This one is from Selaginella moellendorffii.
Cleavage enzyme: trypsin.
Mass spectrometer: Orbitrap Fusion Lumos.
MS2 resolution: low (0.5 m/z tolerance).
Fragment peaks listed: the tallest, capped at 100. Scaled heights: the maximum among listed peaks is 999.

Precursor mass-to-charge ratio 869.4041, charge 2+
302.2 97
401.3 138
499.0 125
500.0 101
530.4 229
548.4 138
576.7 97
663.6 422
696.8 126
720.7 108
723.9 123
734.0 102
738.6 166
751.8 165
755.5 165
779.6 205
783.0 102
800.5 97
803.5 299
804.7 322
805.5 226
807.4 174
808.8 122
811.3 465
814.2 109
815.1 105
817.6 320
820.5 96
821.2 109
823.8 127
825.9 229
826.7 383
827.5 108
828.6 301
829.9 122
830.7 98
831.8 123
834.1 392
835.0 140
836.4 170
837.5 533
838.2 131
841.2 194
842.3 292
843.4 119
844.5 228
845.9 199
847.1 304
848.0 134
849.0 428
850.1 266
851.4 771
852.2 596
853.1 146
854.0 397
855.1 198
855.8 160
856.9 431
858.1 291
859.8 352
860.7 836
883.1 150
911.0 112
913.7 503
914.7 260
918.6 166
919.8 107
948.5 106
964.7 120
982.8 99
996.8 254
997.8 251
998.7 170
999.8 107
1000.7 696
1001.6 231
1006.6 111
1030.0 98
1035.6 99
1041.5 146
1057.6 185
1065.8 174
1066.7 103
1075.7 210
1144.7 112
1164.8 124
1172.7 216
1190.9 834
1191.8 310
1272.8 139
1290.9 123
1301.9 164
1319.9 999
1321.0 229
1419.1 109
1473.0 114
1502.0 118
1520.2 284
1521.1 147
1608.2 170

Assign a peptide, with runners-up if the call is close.
  AM[+15.9949]TVEW[+3.9949]SSYSQSLTK	0.90

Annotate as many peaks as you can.
b4-H2O+ = 401.3, b5-H2O+ = 530.4, b5+ = 548.4, y6+ = 663.6, b6+ = 738.6, y7+ = 826.7, y7+ M+1 = 827.5, y14++ = 834.1, precursor-H2O++ = 860.7, y8+ = 913.7, y8+ M+1 = 914.7, y9+ = 1000.7, y9+ M+1 = 1001.6, b9-H2O+ = 1057.6, b9+ = 1075.7, b10-H2O+ = 1144.7, y10+ = 1190.9, y10+ M+1 = 1191.8, y11+ = 1319.9, y11+ M+1 = 1321.0

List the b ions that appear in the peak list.
b5, b6 and b9.

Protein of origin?
5-methyltetrahydropteroyltriglutamate--homocysteine S-methyltransferase (SELMODRAFT_171028, D8RFL9), residues 538 to 552; it is shared, with other genes numbering 1.

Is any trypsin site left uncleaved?
None present.